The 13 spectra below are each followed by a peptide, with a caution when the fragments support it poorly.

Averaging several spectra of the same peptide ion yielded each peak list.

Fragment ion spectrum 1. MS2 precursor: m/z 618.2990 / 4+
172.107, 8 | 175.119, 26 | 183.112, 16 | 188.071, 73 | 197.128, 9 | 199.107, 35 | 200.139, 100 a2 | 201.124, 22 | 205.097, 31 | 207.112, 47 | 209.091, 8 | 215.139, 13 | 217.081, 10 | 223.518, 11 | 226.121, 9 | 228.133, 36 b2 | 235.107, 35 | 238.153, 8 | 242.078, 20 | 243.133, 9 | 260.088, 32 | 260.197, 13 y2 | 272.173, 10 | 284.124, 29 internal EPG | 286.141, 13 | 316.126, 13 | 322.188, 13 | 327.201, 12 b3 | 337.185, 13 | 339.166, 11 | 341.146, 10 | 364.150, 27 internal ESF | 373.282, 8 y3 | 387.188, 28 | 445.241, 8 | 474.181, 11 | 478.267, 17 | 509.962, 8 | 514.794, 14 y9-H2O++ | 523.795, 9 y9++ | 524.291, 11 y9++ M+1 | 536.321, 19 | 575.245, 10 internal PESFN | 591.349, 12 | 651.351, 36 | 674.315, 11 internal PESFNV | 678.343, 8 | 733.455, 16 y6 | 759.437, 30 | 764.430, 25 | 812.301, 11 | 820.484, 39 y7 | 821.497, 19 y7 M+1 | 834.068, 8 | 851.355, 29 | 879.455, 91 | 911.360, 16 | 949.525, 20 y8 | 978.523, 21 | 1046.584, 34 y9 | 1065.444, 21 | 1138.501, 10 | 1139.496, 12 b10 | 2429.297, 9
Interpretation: NIVDGN(+0.98)HQMEPGMPESFNVLLK - 90%
PTMs: deamidation on N6 | Molecular formula: C107H168N28O35S2 | Theoretical neutral mass: 2469.1668 Da | Organism: Escherichia coli

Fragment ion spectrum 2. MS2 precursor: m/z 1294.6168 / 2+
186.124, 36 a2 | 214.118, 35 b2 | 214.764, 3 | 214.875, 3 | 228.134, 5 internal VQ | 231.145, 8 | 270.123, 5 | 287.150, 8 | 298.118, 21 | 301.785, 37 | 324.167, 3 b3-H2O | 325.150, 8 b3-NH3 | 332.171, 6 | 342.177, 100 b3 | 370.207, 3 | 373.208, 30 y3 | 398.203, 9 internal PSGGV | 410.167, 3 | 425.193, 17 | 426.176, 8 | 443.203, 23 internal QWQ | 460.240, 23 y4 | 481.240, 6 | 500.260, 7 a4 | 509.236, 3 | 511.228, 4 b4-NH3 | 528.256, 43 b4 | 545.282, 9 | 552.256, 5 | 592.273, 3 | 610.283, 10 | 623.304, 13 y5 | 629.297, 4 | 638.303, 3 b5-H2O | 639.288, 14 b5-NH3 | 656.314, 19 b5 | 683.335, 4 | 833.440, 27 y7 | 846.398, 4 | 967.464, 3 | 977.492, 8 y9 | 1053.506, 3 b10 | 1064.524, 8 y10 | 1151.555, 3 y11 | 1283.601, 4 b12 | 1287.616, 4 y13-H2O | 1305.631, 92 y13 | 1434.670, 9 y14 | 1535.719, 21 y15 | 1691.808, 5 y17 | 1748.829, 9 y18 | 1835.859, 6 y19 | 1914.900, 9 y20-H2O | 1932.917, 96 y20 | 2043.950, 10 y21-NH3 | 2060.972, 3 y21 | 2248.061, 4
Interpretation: NVQWQPSGGVTEPGSSGSPIYSPEK - 99%
PTMs: none | Molecular formula: C113H170N30O40 | Theoretical neutral mass: 2587.2191 Da

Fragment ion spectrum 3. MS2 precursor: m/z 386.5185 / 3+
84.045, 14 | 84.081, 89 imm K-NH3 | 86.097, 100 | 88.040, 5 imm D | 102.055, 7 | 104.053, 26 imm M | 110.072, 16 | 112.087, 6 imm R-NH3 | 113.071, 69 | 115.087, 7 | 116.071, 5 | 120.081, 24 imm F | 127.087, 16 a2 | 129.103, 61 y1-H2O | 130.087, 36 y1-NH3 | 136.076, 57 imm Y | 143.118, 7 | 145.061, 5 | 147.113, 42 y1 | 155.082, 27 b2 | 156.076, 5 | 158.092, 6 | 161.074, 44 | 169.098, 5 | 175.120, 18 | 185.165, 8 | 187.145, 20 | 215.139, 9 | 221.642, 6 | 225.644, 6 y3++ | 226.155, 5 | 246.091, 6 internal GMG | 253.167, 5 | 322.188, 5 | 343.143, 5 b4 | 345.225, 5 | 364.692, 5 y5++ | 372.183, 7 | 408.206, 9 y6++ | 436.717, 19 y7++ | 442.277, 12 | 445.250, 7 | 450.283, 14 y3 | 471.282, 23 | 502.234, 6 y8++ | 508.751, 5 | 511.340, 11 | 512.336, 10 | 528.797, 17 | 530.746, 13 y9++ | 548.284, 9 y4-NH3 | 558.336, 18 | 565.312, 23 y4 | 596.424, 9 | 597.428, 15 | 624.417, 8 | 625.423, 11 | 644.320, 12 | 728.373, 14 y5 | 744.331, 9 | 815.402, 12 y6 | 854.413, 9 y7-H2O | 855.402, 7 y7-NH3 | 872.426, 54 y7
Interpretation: PGMGSYDRFK - 99%
PTMs: none | Molecular formula: C51H76N14O15S | Theoretical neutral mass: 1156.5335 Da | Organism: Escherichia coli

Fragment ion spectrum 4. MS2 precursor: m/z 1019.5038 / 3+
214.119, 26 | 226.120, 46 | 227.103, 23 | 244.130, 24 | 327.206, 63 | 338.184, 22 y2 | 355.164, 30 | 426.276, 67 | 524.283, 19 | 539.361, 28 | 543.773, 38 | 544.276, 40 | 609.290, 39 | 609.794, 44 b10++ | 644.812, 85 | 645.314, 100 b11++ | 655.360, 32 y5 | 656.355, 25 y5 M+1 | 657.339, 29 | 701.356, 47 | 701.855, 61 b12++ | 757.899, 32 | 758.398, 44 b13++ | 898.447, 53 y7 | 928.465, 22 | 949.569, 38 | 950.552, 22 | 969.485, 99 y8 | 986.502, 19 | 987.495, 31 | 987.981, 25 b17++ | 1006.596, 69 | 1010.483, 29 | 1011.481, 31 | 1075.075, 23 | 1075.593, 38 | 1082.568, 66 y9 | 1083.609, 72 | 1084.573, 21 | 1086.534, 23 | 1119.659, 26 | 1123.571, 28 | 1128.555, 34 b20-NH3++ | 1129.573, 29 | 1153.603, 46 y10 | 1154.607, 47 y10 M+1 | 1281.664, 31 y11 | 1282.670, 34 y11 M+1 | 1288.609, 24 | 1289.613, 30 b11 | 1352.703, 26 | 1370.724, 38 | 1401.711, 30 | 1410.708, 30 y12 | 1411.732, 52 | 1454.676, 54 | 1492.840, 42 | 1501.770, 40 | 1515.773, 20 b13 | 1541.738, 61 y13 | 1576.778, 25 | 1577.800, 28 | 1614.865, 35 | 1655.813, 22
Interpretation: N(+0.98)HIHVLEENMALLMEQAIANEGLFYR - 55%; NHIHVLEEN(+0.98)MALLMEQAIANEGLFYR - 45%
The doubt is over which residue is modified.
Organism: Escherichia coli

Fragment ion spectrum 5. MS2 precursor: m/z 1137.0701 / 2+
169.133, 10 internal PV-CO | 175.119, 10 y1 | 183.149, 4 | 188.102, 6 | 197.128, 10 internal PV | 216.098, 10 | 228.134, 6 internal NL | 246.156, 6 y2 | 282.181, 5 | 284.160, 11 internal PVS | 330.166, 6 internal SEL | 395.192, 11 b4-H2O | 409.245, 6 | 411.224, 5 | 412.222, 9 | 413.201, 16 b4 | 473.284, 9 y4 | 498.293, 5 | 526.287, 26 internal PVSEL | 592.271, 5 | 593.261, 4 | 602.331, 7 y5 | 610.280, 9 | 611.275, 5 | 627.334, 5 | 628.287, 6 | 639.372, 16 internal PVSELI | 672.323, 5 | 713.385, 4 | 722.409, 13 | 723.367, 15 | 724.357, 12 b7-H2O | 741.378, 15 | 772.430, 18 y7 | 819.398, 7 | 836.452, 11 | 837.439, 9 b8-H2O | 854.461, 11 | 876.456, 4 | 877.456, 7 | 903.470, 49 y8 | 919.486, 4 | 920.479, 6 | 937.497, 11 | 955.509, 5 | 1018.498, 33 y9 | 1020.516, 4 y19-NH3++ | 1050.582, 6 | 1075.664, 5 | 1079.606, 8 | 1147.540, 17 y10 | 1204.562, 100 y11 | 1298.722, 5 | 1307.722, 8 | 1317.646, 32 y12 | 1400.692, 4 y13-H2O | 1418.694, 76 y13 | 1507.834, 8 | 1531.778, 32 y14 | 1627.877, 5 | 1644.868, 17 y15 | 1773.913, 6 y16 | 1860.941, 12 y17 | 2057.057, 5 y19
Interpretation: N(+0.98)TPVSELITLGEN(+0.98)MGLENLAR - 99%
PTMs: deamidation on N1 and deamidation on N13 | Molecular formula: C96H161N25O36S | Theoretical neutral mass: 2272.1257 Da | Organism: Escherichia coli

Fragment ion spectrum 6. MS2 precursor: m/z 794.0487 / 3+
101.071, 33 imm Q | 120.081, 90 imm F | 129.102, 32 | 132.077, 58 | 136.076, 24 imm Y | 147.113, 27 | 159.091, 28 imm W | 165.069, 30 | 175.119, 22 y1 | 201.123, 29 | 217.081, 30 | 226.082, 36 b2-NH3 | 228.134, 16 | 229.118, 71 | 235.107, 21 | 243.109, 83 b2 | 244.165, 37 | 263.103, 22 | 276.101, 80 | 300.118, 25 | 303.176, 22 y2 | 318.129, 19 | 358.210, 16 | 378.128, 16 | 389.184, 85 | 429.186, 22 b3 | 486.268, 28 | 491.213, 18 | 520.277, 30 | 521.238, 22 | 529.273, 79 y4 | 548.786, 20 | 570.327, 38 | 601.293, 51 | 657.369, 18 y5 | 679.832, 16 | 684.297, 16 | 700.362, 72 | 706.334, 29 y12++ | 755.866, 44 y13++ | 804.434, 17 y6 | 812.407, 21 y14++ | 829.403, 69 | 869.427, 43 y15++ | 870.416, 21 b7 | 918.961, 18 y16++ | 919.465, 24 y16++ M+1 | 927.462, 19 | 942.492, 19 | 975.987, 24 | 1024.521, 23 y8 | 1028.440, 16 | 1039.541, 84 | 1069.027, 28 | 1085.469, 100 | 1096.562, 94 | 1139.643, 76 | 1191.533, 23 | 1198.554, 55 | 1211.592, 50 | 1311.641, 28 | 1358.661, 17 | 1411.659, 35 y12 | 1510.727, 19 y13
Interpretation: NQWN(+0.98)VNIVGSQDGYFKPEQR - 90%; NQWNVN(+0.98)IVGSQDGYFKPEQR - 5%
The doubt is over which residue is modified.
PTMs: deamidation on N4 | Molecular formula: C105H154N30O34 | Theoretical neutral mass: 2379.1244 Da | Organism: Escherichia coli

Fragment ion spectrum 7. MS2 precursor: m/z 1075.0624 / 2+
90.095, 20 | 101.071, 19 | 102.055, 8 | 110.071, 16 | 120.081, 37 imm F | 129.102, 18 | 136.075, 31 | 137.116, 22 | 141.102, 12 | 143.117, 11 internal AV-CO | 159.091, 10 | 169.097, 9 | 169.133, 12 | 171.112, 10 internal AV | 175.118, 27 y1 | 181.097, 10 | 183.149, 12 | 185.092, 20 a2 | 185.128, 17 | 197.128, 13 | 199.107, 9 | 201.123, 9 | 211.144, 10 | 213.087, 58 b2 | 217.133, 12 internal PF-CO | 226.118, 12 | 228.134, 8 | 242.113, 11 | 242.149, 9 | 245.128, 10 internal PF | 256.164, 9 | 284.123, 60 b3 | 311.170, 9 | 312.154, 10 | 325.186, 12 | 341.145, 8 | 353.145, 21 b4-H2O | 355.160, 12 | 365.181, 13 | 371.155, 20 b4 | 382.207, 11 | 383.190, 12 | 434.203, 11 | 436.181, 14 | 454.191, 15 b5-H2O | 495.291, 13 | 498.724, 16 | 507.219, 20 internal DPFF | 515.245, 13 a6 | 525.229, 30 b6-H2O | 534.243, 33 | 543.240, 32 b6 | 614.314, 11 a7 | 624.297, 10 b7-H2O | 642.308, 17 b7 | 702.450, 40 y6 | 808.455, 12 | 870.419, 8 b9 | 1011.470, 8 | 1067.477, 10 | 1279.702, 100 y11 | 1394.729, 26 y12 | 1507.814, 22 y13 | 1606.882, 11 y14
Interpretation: PDASTAVIDPFFADSTLIIR - 90%
PTMs: none | Molecular formula: C98H153N23O31 | Theoretical neutral mass: 2148.1103 Da | Organism: Escherichia coli

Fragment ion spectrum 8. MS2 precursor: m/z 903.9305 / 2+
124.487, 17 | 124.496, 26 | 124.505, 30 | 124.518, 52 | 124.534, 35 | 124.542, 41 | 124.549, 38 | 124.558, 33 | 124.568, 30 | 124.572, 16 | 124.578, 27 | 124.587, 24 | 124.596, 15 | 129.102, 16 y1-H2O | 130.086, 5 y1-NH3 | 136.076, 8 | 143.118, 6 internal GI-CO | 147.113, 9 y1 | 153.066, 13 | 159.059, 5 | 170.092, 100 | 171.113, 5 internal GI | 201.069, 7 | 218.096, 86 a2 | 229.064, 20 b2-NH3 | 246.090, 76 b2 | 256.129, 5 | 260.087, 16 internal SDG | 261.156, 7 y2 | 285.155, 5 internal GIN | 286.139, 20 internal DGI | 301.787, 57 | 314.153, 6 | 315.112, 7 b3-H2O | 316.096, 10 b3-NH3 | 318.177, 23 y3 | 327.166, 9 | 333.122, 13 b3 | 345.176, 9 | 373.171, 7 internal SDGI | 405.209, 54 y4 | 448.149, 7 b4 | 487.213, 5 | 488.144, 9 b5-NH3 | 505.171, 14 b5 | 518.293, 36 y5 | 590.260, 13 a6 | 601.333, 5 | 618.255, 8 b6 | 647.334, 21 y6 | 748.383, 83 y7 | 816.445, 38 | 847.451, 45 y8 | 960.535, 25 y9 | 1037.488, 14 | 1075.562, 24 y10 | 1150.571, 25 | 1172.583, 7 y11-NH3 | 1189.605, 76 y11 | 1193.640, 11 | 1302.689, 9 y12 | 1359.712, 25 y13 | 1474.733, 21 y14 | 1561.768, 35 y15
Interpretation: NMSDGINDLVTELSGNK - 99%
PTMs: none | Molecular formula: C73H123N21O30S | Theoretical neutral mass: 1805.8465 Da | Organism: Escherichia coli

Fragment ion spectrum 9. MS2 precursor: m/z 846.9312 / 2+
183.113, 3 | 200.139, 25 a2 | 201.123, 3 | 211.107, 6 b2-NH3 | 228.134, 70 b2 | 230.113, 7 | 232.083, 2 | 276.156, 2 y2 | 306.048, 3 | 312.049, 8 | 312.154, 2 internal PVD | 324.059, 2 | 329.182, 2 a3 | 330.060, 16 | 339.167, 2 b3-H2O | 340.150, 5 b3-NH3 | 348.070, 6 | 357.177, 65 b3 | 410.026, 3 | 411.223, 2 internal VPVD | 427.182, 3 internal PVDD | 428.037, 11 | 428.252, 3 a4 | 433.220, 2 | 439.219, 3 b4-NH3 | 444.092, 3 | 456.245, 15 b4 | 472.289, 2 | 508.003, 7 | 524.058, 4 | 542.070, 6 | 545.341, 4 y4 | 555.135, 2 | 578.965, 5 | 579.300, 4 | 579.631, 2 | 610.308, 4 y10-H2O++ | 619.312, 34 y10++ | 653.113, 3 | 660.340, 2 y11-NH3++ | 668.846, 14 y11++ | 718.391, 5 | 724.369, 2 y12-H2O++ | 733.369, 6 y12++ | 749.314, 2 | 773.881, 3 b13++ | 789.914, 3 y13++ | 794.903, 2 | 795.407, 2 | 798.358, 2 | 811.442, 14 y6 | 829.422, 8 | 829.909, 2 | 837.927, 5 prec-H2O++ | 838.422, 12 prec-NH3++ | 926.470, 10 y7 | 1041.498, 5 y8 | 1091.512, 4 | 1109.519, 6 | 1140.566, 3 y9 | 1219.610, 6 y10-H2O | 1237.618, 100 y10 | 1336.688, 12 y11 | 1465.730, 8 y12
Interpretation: NLEVPVDDHERIEK - 99%
PTMs: none | Molecular formula: C72H117N21O26 | Theoretical neutral mass: 1691.8479 Da | Organism: Escherichia coli

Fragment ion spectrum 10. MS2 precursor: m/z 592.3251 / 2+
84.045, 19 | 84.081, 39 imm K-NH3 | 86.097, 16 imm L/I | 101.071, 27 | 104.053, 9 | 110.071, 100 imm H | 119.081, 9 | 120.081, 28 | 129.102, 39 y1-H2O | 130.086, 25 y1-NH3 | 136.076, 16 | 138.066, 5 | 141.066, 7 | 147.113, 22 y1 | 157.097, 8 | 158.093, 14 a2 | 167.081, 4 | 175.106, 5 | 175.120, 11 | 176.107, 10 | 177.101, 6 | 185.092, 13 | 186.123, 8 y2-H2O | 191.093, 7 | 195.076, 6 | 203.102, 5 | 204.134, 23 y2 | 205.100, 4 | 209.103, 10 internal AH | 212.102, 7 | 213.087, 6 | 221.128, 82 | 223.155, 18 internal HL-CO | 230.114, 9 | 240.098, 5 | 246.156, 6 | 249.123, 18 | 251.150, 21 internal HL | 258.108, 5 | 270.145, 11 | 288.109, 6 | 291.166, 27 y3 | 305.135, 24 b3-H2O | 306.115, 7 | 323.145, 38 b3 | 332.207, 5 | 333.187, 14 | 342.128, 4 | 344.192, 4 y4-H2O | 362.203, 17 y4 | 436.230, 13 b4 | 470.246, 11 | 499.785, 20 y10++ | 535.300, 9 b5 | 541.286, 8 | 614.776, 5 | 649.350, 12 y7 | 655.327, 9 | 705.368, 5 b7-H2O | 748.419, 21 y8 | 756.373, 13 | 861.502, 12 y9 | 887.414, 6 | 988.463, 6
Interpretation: NAHLVSTVASGK - 99%
PTMs: none | Molecular formula: C50H86N16O17 | Theoretical neutral mass: 1182.6357 Da

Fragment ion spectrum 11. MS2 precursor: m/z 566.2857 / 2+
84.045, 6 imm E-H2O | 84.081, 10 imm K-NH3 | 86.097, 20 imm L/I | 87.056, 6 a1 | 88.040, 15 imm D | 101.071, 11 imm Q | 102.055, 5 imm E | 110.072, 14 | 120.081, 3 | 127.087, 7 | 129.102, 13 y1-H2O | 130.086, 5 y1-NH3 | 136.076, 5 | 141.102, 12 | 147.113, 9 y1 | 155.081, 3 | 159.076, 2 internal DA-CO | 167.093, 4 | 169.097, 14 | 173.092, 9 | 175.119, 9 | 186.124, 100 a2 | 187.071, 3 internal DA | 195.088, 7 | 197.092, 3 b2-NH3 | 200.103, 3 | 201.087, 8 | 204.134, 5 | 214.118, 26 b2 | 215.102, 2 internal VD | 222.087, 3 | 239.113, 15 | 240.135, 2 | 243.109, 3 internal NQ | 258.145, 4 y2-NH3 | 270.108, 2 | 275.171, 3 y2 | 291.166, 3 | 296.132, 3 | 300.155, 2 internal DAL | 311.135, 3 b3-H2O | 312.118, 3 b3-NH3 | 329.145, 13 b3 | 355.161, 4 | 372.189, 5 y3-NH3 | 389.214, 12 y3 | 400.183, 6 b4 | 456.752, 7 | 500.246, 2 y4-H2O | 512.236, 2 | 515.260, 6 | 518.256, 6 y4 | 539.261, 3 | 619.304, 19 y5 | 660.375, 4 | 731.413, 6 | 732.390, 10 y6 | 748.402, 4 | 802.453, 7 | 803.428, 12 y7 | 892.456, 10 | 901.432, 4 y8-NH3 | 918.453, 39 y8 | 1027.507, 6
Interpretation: NVDALTENQK - 99%
PTMs: none | Molecular formula: C46H78N14O19 | Theoretical neutral mass: 1130.5568 Da | Organism: Escherichia coli

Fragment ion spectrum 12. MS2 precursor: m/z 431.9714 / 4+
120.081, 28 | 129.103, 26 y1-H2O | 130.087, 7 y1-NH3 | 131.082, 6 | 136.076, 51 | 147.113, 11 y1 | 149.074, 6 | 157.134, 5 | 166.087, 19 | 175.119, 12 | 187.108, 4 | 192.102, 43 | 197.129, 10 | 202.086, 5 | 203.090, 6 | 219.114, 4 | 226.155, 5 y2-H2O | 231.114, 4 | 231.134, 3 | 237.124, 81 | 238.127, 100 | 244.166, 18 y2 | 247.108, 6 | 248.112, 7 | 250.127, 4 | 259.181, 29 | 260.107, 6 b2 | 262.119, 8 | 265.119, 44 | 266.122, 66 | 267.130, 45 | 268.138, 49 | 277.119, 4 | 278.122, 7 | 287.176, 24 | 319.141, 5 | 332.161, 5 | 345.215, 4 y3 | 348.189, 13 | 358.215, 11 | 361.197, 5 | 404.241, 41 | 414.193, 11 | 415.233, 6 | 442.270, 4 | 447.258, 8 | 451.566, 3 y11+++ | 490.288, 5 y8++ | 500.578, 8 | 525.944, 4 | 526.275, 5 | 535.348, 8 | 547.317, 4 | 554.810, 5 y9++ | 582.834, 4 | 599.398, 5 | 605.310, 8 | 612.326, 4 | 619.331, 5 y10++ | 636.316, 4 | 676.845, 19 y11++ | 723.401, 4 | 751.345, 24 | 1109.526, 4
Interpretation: MQLN(+0.98)EELRHEVTPK - 90%
PTMs: deamidation on N4 | Molecular formula: C73H121N21O25S | Theoretical neutral mass: 1723.8563 Da | Organism: Escherichia coli

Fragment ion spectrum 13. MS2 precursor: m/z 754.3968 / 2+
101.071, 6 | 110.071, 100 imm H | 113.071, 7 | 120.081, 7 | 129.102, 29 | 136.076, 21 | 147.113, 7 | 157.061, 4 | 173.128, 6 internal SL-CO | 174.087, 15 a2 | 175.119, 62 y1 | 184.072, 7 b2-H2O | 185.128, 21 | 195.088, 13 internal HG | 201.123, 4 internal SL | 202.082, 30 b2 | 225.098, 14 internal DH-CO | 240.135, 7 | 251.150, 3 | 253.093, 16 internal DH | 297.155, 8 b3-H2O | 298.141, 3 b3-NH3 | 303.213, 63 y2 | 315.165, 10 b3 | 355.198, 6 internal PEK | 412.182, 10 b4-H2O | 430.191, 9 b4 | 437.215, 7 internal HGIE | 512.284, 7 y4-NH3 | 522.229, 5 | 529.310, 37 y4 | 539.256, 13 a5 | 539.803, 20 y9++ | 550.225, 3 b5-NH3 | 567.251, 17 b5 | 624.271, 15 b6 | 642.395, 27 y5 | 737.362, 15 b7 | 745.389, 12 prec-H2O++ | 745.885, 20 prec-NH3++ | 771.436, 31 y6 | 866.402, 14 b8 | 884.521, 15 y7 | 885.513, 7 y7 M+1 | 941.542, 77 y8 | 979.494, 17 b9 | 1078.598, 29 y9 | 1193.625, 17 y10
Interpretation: NSLDHGIELPEKR - 99%
PTMs: none | Molecular formula: C64H106N20O22 | Theoretical neutral mass: 1506.7791 Da | Organism: Escherichia coli

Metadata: Sample: Escherichia coli. The peptide ions were fragmented by HCD.